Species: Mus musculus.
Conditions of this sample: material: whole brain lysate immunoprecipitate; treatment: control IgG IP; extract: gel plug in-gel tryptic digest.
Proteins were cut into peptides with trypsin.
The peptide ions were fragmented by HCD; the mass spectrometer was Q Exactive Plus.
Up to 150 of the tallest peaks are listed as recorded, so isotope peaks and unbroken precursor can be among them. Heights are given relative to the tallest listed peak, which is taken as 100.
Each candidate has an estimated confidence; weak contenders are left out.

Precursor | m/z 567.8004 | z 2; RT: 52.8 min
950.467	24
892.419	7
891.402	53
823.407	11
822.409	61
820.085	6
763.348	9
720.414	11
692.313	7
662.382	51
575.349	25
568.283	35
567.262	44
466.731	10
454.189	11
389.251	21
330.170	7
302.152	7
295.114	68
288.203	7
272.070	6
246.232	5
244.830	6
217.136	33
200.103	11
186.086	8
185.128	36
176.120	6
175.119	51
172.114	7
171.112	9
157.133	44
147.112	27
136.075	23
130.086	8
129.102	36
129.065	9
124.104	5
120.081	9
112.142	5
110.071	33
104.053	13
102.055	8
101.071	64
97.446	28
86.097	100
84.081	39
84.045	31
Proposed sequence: LAQC[Carbamidomethyl]SSVTIR [0.99]
Precursor mass error: -0.0 ppm; Share of listed intensity explained: 49%; Cleavages seen: 7 of 9; Species: Mus musculus; Measured neutral mass: 1133.586 Da; Order taken from the database: L1-A2, S6-V7
Explained peaks: y1 +R 175.119, y2 +I 288.203, y3 +T 389.251, y5 +SV 575.349, y6 +S 662.382, y7 +C[Carbamidomethyl] 822.409, y8 +Q 950.467, b2 +LA 185.128, y8-H2O²⁺ 466.731, a2 157.133, int. AQ 200.103, imm. Q-NH3 84.045, imm. L/I 86.097, imm. Q 101.071, y1 M+1 176.120, y7 M+1 823.407